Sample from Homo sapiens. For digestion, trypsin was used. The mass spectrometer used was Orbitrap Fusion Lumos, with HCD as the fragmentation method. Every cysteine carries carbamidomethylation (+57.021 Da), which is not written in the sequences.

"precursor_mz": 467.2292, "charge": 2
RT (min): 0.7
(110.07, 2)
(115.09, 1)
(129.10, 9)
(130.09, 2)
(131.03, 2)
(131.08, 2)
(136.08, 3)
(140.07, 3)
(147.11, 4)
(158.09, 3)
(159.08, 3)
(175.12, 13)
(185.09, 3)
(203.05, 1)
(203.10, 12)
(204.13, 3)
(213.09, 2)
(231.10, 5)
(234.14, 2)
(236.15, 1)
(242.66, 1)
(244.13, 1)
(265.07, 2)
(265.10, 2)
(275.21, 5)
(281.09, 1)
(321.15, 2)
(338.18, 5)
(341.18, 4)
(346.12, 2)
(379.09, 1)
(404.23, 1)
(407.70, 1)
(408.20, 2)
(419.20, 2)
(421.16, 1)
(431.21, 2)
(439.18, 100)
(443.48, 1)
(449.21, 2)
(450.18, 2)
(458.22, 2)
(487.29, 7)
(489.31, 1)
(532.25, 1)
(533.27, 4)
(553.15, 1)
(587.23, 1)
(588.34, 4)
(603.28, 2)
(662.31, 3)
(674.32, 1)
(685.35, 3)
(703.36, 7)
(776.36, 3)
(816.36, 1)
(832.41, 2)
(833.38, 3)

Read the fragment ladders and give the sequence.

The precursor is at m/z 467.2292, its charge is 2+, and its neutral mass is 932.444 Da.

y series, read from the C-terminus, starting from water plus a proton (19.018):
y1 147.11: +128.09 = K
y2 275.21: +128.10 = K
y4 487.29: +212.08 = a gap consistent with D + P
y5 588.34: +101.05 = T
y6 703.36: +115.02 = D
y7 832.41: +129.05 = E
From the final y ion to the whole peptide (MH+): 101.04 = T

b ions: N-terminus first, starting mass one proton (1.007):
b2 231.10: +230.09 = a gap consistent with E + T, or M + V
b3 346.12: +115.02 = D

Together the steps give TEDT[gap 212.08]KK, with each open stretch written as its mass.

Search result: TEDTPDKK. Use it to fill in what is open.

212.08 = PD (calculated 212.080)
The peptide's calculated mass is 932.445 Da.

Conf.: near certain, 99%
Labelled peaks:
y1 147.11
y2 275.21
y4 487.29
y5 588.34
y6 703.36
y7 832.41
b2 231.10
b3 346.12
y1-18 129.10
y1-17 130.09
y6-18 685.35
y7-18^2 407.70
y7-17^2 408.20
b2-18 213.09
a2 203.10
parent-18^2 458.22
int PDK 341.18
Probable second peptide in the scan: TGNEEQTR (2+, m/z 467.72): b2 159.08, y1 175.12, y4 533.27, y5 662.31, y6 776.36, y7 833.38